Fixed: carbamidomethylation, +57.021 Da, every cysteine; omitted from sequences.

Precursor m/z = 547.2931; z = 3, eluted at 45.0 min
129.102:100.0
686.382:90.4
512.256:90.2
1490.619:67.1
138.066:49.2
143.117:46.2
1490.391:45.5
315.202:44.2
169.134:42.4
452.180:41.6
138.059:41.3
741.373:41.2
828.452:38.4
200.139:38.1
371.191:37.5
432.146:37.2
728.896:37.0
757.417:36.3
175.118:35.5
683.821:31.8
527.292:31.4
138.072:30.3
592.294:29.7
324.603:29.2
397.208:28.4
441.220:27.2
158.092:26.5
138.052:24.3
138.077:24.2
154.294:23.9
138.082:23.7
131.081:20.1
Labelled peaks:
* 315.202 = y3 +PAK
* 686.382 = y7
* 757.417 = y8 +A
* 828.452 = y9 +A
* 397.208 = b4
* 741.373 = b8
* 129.102 = y1-18
* 200.139 = y2-18
* 169.134 = a2
Proposed peptide: PVAETTAAAAAGDAKPAK
How sure: very likely, 90%
Mods: none
Precursor error: -0.1 ppm
Intensity explained: 35%
Bonds covered: 6 of 17
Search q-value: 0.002
Protein match: H15 domain-containing protein (CFC21_074065, A0A9R1KVW3)
Position in protein: 21-38
Taxon: Triticum aestivum
Neutral mass: 1638.857 Da
Termini: one end was not made by the enzyme

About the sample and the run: The sample analysed here came from Triticum aestivum. Conditions of this sample: material: leaf. Proteins were digested with trypsin. Tandem mass spectra were obtained on Orbitrap Fusion.